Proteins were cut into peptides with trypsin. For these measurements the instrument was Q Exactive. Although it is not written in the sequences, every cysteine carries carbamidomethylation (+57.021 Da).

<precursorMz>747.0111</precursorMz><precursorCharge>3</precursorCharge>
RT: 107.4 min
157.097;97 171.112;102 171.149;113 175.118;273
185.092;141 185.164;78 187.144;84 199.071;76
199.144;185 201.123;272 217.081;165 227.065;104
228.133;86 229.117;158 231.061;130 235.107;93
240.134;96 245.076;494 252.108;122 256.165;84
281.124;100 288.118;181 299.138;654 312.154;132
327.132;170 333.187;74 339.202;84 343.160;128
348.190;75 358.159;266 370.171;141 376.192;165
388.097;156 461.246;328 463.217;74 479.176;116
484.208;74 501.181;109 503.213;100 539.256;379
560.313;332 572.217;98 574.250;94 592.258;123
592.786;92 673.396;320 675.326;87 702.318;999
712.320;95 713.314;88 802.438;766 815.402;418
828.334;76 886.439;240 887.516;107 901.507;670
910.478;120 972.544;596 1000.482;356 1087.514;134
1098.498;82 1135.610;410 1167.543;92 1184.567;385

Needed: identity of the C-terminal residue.
Arginine [R].

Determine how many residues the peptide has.
Its length is 19 residues.

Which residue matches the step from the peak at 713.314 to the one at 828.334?
A gap of 115.020 fits aspartate (D), residue mass 115.027.

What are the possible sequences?
YYSEAVDLNPSNAIYYSNR, probability 0.90

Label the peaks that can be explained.
y1 = 175.118; y3 = 376.192; y4 = 539.256; y5 = 702.318; y6 = 815.402; y7 = 886.439; y8 = 1000.482; y9 = 1087.514; y10 = 1184.567; y10++ = 592.786; b2 = 327.132; b6 = 713.314; b7 = 828.334; y10-NH3 = 1167.543; a2 = 299.138; int SEA = 288.118; int DLN = 343.160; int AIY = 348.190; int PSNA = 370.171

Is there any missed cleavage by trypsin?
None present.

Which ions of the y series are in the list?
y1, y3, y4, y5, y6, y7, y8, y9 and y10.